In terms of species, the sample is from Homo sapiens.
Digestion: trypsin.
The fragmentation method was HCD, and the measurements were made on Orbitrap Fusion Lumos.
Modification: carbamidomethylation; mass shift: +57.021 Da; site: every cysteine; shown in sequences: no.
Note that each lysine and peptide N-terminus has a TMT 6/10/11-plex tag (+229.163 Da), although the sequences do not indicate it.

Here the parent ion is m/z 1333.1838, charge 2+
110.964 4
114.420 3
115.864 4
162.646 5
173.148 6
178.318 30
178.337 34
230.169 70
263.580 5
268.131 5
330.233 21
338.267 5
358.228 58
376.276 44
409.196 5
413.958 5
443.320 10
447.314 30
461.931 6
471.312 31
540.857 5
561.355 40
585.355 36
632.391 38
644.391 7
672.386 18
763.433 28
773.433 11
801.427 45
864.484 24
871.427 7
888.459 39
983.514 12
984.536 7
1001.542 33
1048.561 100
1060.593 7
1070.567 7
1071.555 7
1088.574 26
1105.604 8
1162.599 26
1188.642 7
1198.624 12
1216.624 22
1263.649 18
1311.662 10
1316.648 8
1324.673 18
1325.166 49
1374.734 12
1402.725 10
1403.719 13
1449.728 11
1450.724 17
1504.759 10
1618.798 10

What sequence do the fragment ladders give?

For the precursor at m/z 1333.1838 in charge state 2+, the neutral mass is 2664.353 Da.

In the y series, reading runs from the C-terminus and begins at water plus a proton (19.018):
y1 376.276: +357.258 = K(+229.16)
y2 447.314: +71.038 = A
y3 561.355: +114.041 = N
y4 632.391: +71.036 = A
y5 763.433: +131.042 = M
y6 864.484: +101.051 = T
y8 1048.561: +184.077 = a gap that could be P + S
y9 1162.599: +114.038 = N
y10 1263.649: +101.050 = T
y11 1449.728: +186.079 = W
Step from the final y ion to the whole peptide (MH+): 1215.63 = an unresolved gap

The b ladder begins at 1.007 (a proton) and is read from the N-terminus:
b1 358.228: +357.221 = Q with the terminal +229.16
b2 471.312: +113.084 = L/I
b3 585.355: +114.043 = N
b4 672.386: +87.031 = S
b5 801.427: +129.041 = E
b6 888.459: +87.032 = S
b7 1001.542: +113.083 = L/I
b8 1088.574: +87.032 = S
b9 1216.624: +128.050 = Q

Partial sequence: QLNSESLSQWTN{184.077}TMANAK. Leu and Ile weigh the same, so both are written L.

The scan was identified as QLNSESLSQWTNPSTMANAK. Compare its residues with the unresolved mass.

184.077 = PS (calculated 184.085)
Its calculated mass is 2664.358 Da, and the precursor gives 2664.353.

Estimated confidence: high, 99%
Peak annotations: 230.169 = cleaved tag, 330.233 = a1, 358.228 = b1, 376.276 = y1, 443.320 = a2, 447.314 = y2, 471.312 = b2, 561.355 = y3, 585.355 = b3, 632.391 = y4, 644.391 = a4, 672.386 = b4, 763.433 = y5, 773.433 = a5, 801.427 = b5, 864.484 = y6, 871.427 = b6-NH3, 888.459 = b6, 1001.542 = b7, 1048.561 = y8, 1070.567 = b8-H2O, 1071.555 = b8-NH3, 1088.574 = b8, 1162.599 = y9, 1188.642 = a9, 1198.624 = b9-H2O, 1216.624 = b9, 1263.649 = y10, 1324.673 = p-NH3 2+, 1325.166 = p-NH3 2+ M+1, 1402.725 = b10, 1403.719 = b10 M+1, 1449.728 = y11, 1450.724 = y11 M+1